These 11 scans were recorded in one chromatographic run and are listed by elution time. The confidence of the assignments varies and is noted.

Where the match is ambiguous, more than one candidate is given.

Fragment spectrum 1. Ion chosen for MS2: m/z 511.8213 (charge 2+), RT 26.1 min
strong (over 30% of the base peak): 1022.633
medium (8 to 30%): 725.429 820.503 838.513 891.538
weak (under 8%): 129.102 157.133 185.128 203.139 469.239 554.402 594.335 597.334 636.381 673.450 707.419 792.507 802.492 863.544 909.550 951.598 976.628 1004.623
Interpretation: ALLKKHEAL [near certain]
Error: -0.4 ppm
Intensity explained: 91%
Cleavages seen: 7 of 8
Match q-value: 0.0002
Organism: Homo sapiens
Peaks accounted for: {"a2": 157.133, "b2": 185.128, "y2": 203.139, "y4": 469.239, "b5": 554.402, "y5": 597.334, "b6-H2O": 673.450, "y6-H2O": 707.419, "y6": 725.429, "a7": 792.507, "b7-H2O": 802.492, "b7": 820.503, "y7": 838.513, "a8": 863.544, "b8": 891.538, "y8": 951.598, "precursor": 1022.633}

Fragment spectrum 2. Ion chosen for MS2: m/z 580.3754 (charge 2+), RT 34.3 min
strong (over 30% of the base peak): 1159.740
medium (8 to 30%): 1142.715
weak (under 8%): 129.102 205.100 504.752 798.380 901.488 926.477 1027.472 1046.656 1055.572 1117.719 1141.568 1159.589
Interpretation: LVRRRFISL [toss-up]
Peaks accounted for: {"y8": 1046.656, "precursor": 1159.740}

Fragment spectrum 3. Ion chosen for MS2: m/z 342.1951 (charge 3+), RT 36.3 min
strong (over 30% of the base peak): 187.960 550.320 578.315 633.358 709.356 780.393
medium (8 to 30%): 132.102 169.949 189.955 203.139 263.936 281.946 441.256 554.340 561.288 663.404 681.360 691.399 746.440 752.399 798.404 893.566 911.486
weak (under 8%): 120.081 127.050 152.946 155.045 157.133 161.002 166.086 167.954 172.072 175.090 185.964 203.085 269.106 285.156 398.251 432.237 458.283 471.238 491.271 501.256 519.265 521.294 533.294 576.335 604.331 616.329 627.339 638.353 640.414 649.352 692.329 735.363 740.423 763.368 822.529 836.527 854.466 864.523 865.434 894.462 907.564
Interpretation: IGNLRHMAL [very likely]
Error: -1.3 ppm
Intensity explained: 17%
Cleavages seen: 8 of 8
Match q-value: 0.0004
Organism: Homo sapiens
Peaks accounted for: {"y1": 132.102, "y2": 203.139, "b3": 285.156, "y4": 471.238, "b5": 554.340, "y5": 627.339, "a6": 663.404, "b6": 691.399, "y6": 740.423, "y7": 854.466, "y8-NH3": 894.462, "y8": 911.486}
Looks chimeric with: MPRPRLLAA, 3+, precursor 342.21. Ions: b5 638.353, y6 640.414, b7 864.523, y8 893.566

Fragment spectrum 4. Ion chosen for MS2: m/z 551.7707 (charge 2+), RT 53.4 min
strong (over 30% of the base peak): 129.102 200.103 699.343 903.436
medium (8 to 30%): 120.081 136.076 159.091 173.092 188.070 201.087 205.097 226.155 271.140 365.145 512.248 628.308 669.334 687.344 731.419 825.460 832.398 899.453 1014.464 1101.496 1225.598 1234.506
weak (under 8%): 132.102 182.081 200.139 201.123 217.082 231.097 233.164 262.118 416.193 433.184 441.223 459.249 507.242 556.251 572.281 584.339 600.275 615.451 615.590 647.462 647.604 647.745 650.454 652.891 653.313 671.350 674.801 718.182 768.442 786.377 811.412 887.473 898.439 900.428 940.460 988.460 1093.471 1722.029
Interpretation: AQAYLDHVW [near certain]
Error: +2.3 ppm
Intensity explained: 38%
Cleavages seen: 6 of 8
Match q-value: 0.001
Organism: Homo sapiens
Peaks accounted for: {"Imm-Y": 136.076, "Imm-W": 159.091, "b2": 200.103, "y1": 205.097, "b3": 271.140, "b4-H2O": 416.193, "y3": 441.223, "y8-H2O^2": 507.242, "y4": 556.251, "y5": 669.334, "y6": 832.398, "b8": 898.439, "y7": 903.436, "y8-NH3": 1014.464}

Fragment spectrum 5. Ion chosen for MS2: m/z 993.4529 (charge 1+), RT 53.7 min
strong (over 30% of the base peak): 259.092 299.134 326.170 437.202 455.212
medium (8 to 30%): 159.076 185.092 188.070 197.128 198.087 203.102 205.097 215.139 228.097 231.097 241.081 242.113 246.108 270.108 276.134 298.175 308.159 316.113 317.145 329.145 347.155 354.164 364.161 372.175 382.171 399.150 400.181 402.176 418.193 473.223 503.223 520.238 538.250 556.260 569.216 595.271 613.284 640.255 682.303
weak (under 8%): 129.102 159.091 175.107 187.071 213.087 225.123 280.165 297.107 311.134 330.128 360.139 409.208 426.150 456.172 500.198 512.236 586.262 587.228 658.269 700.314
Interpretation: EEITTGSAW [near certain]
Error: +0.5 ppm
Intensity explained: 37%
Cleavages seen: 5 of 8
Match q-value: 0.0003
Organism: Homo sapiens
Peaks accounted for: {"Imm-W": 159.091, "y1": 205.097, "internal-TGS-H2O": 228.097, "a2": 231.097, "internal-TGS": 246.108, "b2": 259.092, "y2": 276.134, "internal-TGSA": 317.145, "internal-TTGS": 347.155, "b3": 372.175, "y4-H2O": 402.176, "b4-H2O": 455.212, "b4": 473.223, "y5-H2O": 503.223, "b5-H2O": 556.260, "b6-H2O": 613.284, "b7-H2O": 700.314}

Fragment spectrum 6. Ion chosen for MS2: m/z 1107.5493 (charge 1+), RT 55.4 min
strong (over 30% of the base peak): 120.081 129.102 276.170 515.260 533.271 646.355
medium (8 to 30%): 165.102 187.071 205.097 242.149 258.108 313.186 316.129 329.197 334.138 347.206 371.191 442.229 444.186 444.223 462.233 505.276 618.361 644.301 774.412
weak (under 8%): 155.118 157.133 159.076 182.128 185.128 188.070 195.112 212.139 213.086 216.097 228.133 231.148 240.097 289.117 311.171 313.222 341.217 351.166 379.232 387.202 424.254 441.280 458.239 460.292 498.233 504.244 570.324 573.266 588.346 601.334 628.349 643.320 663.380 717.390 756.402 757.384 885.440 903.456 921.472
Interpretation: GEFKALQEW [near certain]
Error: +2.1 ppm
Intensity explained: 70%
Cleavages seen: 7 of 8
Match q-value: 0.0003
Organism: Homo sapiens
Peaks accounted for: {"Imm-F": 120.081, "internal-AL-CO": 157.133, "a2": 159.076, "internal-AL": 185.128, "b2": 187.071, "y1": 205.097, "internal-QE-H2O": 240.097, "internal-LQ": 242.149, "internal-QE": 258.108, "internal-FK": 276.170, "internal-ALQ": 313.186, "internal-KAL": 313.222, "y2-H2O": 316.129, "b3": 334.138, "internal-FKA": 347.206, "internal-LQE": 371.191, "internal-KALQ": 441.280, "internal-ALQE": 442.229, "y3-H2O": 444.186, "b4-H2O": 444.223, "internal-FKAL": 460.292, "b4": 462.233, "a5": 505.276, "b5-H2O": 515.260, "b5": 533.271, "a6": 618.361, "b6-H2O": 628.349, "b6": 646.355, "b7-H2O": 756.402, "b7-NH3": 757.384, "b7": 774.412, "b8-H2O": 885.440, "b8": 903.456, "y7": 921.472}

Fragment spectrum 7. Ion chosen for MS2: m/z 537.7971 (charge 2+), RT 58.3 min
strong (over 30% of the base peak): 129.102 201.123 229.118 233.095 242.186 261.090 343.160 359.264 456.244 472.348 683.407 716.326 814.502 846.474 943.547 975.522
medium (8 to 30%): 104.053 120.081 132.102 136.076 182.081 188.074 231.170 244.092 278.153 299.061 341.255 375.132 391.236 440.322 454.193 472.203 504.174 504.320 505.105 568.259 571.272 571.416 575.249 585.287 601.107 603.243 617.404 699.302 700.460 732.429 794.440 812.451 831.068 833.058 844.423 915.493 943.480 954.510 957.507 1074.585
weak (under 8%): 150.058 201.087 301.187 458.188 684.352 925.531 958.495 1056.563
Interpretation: MENEVLKVL [near certain]
Error: +0.5 ppm
Intensity explained: 57%
Cleavages seen: 8 of 8
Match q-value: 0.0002
Organism: Homo sapiens
Peaks accounted for: {"Imm-M": 104.053, "y1": 132.102, "internal-EV-CO": 201.123, "internal-EV": 229.118, "y2": 231.170, "a2": 233.095, "internal-LK": 242.186, "internal-EN": 244.092, "b2": 261.090, "y3-H2O": 341.255, "internal-NEV": 343.160, "y3": 359.264, "b3": 375.132, "internal-VLKV": 440.322, "internal-NEVL": 456.244, "internal-ENEV": 472.203, "y4": 472.348, "b4": 504.174, "y5": 571.416, "a5": 575.249, "b5": 603.243, "b6-NH3": 699.302, "y6": 700.460, "b6": 716.326, "y7": 814.502, "b7": 844.423, "y8-H2O": 925.531, "y8": 943.547, "precursor": 1074.585}

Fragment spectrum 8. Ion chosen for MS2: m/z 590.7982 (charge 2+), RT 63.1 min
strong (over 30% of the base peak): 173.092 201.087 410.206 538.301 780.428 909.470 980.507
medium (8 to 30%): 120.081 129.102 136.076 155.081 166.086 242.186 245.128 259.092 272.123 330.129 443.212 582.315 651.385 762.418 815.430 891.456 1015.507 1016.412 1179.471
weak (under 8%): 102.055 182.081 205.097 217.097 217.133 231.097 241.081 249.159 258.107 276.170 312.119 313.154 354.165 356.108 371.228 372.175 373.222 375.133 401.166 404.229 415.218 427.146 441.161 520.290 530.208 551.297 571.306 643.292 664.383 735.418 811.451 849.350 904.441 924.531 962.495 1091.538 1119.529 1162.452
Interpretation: AEAEELKPFF [near certain]
Error: +0.6 ppm
Intensity explained: 77%
Cleavages seen: 8 of 9
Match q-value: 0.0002
Organism: Homo sapiens
Peaks accounted for: {"Imm-E": 102.055, "Imm-F": 120.081, "y1": 166.086, "a2": 173.092, "b2": 201.087, "internal-PF-CO": 217.133, "internal-EE-CO": 231.097, "internal-EE-H2O": 241.081, "internal-LK": 242.186, "internal-PF": 245.128, "internal-EE": 259.092, "b3": 272.123, "internal-EAE-H2O": 312.119, "y2": 313.154, "internal-EAE": 330.129, "internal-EEL-H2O": 354.165, "internal-ELK": 371.228, "internal-EEL": 372.175, "internal-KPF": 373.222, "b4": 401.166, "y3": 410.206, "internal-AEEL": 443.212, "y4-H2O": 520.290, "b5": 530.208, "y4": 538.301, "b6": 643.292, "y5": 651.385, "y6-H2O": 762.418, "y6": 780.428, "y7-H2O": 891.456, "y7": 909.470, "y8-H2O": 962.495, "y8": 980.507, "b9": 1015.507, "y9-H2O": 1091.538}

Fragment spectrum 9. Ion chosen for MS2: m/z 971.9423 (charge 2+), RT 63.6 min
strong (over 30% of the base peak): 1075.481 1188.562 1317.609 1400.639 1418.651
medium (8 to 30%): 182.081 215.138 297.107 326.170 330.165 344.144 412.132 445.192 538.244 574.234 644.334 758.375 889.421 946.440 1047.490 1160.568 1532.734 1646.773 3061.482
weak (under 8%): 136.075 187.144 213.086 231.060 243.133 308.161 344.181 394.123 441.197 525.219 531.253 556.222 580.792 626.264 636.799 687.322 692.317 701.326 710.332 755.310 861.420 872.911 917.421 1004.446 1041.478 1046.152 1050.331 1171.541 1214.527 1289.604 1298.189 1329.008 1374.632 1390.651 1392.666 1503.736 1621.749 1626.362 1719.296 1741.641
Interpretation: ASSERLNMGEIETLDDY [near certain]
Error: +3.8 ppm
Intensity explained: 83%
Cleavages seen: 12 of 16
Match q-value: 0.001
Organism: Homo sapiens
Peaks accounted for: {"Imm-Y": 136.075, "y1": 182.081, "internal-TL-CO": 187.144, "internal-TL": 215.138, "internal-DD": 231.060, "internal-EI": 243.133, "y2": 297.107, "internal-IET-H2O": 326.170, "internal-TLD": 330.165, "internal-LDD": 344.144, "internal-IET": 344.181, "y3-H2O": 394.123, "y3": 412.132, "internal-TLDD": 445.192, "y4": 525.219, "b5": 531.253, "b10^2": 538.244, "y5": 626.264, "b6": 644.334, "b13-NH3^2": 701.326, "y6": 755.310, "b7": 758.375, "a8": 861.420, "b8": 889.421, "b9": 946.440, "a10": 1047.490, "b10": 1075.481, "a11": 1160.568, "b11-NH3": 1171.541, "b11": 1188.562, "b12": 1317.609, "a13": 1390.651, "b13-H2O": 1400.639, "b13": 1418.651, "b15": 1646.773}

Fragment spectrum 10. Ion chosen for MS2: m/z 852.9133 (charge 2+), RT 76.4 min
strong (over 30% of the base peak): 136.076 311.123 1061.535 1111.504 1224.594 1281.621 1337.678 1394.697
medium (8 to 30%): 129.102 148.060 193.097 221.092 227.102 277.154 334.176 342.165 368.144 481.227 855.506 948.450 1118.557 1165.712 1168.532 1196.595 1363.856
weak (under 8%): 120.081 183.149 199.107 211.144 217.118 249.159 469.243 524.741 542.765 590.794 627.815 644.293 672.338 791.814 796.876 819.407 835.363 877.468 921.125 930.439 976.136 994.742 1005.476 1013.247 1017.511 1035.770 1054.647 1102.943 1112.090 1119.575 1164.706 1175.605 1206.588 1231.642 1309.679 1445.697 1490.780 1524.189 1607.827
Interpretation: IPSKMDFELYLGYE [near certain]
Error: +0.2 ppm
Intensity explained: 62%
Cleavages seen: 9 of 13
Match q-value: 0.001
Organism: Bos taurus
Peaks accounted for: {"Imm-F": 120.081, "Imm-Y": 136.076, "y1": 148.060, "a2": 183.149, "internal-GY-CO": 193.097, "b2": 211.144, "internal-GY": 221.092, "internal-LY-CO": 249.159, "internal-LY": 277.154, "y2": 311.123, "internal-YLG": 334.176, "y3": 368.144, "y4": 481.227, "y5": 644.293, "b6": 672.338, "b7": 819.407, "b8-H2O": 930.439, "b8": 948.450, "b9": 1061.535, "a10": 1196.595, "b10-H2O": 1206.588, "b10": 1224.594, "a11": 1309.679, "b11": 1337.678, "b12": 1394.697}

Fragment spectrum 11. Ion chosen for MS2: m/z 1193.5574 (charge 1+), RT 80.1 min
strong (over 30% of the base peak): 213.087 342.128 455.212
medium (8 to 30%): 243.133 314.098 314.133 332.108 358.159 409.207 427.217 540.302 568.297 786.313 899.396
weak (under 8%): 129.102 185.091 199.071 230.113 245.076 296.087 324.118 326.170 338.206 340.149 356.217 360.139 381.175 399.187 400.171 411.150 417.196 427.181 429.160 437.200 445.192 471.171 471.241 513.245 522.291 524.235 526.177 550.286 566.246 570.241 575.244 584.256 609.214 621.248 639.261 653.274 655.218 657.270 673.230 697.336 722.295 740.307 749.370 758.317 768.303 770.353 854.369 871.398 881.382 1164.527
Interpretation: ESDLPDELLY [very likely]
Error: +0.1 ppm
Intensity explained: 15%
Cleavages seen: 5 of 9
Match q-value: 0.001
Organism: Homo sapiens
Peaks accounted for: {"b3": 332.108, "a4": 417.196, "b4": 445.192, "b5-H2O": 524.235, "b6-H2O": 639.261, "b6": 657.270, "y6": 749.370, "a7": 758.317, "b7-H2O": 768.303, "b7": 786.313, "a8": 871.398, "b8-H2O": 881.382, "b8": 899.396}

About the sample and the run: The sample material stems from Homo sapiens. Cells lysed, HLA-I complexes immunoprecipitated with W6/32, peptides acid-eluted, RP-HPLC fractionated (odd/even pools without beta2-microglobulin), label-free LC-MS/MS on Orbitrap Fusion Lumos with de novo sequencing. The analysis was done without digesting the sample with a protease. The peptides were measured on Orbitrap Fusion Lumos.